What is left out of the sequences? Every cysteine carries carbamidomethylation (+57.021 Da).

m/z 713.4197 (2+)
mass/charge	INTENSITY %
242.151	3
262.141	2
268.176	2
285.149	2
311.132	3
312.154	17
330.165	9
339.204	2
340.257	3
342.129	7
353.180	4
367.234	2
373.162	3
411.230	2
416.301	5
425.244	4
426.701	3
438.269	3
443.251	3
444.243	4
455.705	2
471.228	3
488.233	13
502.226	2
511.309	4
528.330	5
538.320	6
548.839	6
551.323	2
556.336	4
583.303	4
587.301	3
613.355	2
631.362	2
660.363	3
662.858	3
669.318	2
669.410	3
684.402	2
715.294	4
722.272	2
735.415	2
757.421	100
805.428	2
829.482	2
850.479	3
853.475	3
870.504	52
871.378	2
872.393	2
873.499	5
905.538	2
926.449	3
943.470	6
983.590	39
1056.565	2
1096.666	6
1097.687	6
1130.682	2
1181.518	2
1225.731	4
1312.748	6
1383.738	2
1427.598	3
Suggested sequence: ISELLLPEDLKR (0.99)
PTMs: none | Monoisotopic mass: 1424.8239 Da | Precursor mass error: +0.7 ppm | Matched intensity: 68% | Bonds covered: 8 of 11 | Taxon: Mus musculus | Neutral mass: 1424.825 Da | Order not shown by the fragments: E8-D9, L10-R12
Ion assignments:
416.301 y3
660.363 y5
757.421 y6
870.504 y7
983.590 y8
1096.666 y9
548.839 y9++
1225.731 y10
613.355 y10++
1312.748 y11
330.165 b3
443.251 b4
556.336 b5
669.410 b6
853.475 y7-NH3
312.154 b3-H2O
425.244 b4-H2O
538.320 b5-H2O
340.257 int LLL
342.129 int PED

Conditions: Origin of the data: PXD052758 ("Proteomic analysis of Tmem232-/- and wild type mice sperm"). Sample: Mus musculus. The peptides come from proteins digested with trypsin. Which instrument? timsTOF Pro. The peak lists were processed by MaxQuant, which moves fragments of known charge to their 1+ m/z.